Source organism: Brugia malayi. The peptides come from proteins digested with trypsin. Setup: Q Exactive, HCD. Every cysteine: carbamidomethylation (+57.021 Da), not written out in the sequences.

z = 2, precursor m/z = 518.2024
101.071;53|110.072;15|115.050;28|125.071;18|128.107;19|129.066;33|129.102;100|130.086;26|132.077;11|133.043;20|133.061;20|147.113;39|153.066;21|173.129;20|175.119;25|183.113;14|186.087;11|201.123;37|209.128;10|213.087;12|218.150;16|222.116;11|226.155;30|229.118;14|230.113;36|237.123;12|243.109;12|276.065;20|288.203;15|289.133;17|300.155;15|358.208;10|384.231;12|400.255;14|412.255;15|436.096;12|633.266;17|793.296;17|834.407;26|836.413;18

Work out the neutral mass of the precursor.
M = (m/z − 1.00728) × 2 = 1034.390 Da.

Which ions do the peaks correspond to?
133.06: y1 +N, 230.11: y2 +P, 358.21: y3 +K, 633.27: y5 +DC, 793.30: y6 +C, 115.05: b2 +GG, 243.11: b3 +Q, 213.09: y2-NH3, 101.07: Q immonium, 133.04: C(cam) immonium

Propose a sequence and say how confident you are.
GGQCDCKPN
Estimated probability: 99%